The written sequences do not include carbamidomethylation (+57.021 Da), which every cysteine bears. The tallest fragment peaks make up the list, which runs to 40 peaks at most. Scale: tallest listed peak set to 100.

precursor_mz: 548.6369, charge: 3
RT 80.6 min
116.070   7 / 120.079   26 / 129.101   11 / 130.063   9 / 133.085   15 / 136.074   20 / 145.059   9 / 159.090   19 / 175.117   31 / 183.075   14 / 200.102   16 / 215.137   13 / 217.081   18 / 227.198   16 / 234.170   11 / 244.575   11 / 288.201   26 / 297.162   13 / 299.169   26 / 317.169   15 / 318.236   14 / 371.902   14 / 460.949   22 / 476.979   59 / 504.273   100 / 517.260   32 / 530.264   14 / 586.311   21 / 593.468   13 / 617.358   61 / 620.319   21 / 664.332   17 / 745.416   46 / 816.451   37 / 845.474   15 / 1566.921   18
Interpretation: QGLISSIEAQLSELR (firm, 99%)
Calculated monoisotopic mass: 1642.8890 Da | Mass error: -0.1 ppm | Intensity explained: 46% | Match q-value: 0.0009 | Protein's organism: Homo sapiens
Fragment assignments:
  175.12 y1
  200.10 int. AQ
  217.08 int. SE
  288.20 y2
  299.17 b3
  504.27 y4
  586.31 b6
  617.36 y5
  745.42 y6
  816.45 y7

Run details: The biological source of the sample is Homo sapiens. Recorded for this sample: material: saliva. Proteins were cut into peptides with trypsin. Mass spectrometer Q Exactive, fragmentation HCD.